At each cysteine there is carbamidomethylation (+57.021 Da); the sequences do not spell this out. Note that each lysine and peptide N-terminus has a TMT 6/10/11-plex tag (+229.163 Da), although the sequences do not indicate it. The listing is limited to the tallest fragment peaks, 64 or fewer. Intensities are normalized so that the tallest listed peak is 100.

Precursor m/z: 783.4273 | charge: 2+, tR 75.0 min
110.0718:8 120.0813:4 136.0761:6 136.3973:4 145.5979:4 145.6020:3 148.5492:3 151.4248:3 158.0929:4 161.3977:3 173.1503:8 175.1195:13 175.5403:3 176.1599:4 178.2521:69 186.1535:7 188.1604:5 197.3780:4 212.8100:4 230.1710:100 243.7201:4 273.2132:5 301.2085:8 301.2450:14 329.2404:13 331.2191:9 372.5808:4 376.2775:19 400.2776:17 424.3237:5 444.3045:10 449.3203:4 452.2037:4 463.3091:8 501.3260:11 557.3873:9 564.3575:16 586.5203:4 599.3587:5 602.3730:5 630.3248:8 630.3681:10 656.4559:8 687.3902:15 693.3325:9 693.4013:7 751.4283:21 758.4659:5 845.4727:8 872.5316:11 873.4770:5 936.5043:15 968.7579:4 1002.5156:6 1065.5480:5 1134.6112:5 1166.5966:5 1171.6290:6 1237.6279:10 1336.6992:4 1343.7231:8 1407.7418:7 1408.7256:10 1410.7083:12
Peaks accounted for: cleaved tag 230.1710, a1 301.2450, b1 329.2404, y1 376.2775, b2 400.2776, y2 463.3091, b3 501.3260, y3 564.3575, a4 602.3730, b4 630.3681, b5 687.3902, y4 693.4013, a6 845.4727, b6 873.4770, y6 936.5043, b7 1002.5156, y7 1065.5480, y8 1166.5966, y9 1237.6279
Best hit: VATEGWETSK, fairly confident
Modifications: only the fixed ones | Elemental formula: C64[13C]8H114N14[15N]2O22 | Calculated mass: 1564.8503 Da | Error: -6.5 ppm | Matched intensity: 45% | Bond coverage: 9 of 9 | Protein match: Putative cell wall binding repeat 2-containing protein (Dhaf_1321, B8G259) | Protein's organism: Desulfitobacterium hafniense | Measured neutral mass: 1564.840 Da | Residues the ladder does not order: none

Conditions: The sample is from Desulfitobacterium hafniense DCB-2. The sample: strain: DCB-2; material: cells; extract: OFF-Gel peptide fraction; fraction: 02. Enzymatic digestion was performed using trypsin. Fragment spectra were generated by HCD and measured on Orbitrap Fusion Lumos.